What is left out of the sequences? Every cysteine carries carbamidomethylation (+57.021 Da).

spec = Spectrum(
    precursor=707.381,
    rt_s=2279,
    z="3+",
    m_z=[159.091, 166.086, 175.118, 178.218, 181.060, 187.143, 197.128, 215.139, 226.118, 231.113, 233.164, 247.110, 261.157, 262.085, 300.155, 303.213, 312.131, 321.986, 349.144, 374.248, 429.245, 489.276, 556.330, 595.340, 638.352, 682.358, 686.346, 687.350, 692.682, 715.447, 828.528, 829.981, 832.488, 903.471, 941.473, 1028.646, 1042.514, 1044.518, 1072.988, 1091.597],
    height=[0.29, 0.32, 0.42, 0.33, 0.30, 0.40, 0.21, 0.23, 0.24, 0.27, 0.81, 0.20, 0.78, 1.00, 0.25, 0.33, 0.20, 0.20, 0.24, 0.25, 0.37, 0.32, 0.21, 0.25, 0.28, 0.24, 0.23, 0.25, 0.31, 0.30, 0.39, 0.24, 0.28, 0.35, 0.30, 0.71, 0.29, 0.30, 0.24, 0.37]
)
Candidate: NM[Oxidation]VTGASTSQVSIILIDARK, probable
Molecular formula: C89H158N26O31S; Share of listed intensity explained: 28%; Bond coverage: 8 of 19; Protein match: sulfate adenylyltransferase (Fjoh_1503, A5FJT5); Residues: 97-116; Species: Flavobacterium johnsoniae; Measured neutral mass: 2119.121 Da; Stretches of unproven order: N1-M2, V3-T4, G5-V11, S12-I13, R19-K20
Fragment ions: b2 at 262.085; int(IDA) at 300.155; y2 at 303.213; y3 at 374.248; y4 at 489.276; y6 at 715.447; y7 at 828.528; y16^2 at 829.981; y9 at 1028.646

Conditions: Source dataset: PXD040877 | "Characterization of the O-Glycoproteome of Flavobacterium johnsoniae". Sampled organism(s): Flavobacterium johnsoniae UW101. Cleavage enzyme: trypsin. The instrument was Orbitrap Fusion Lumos.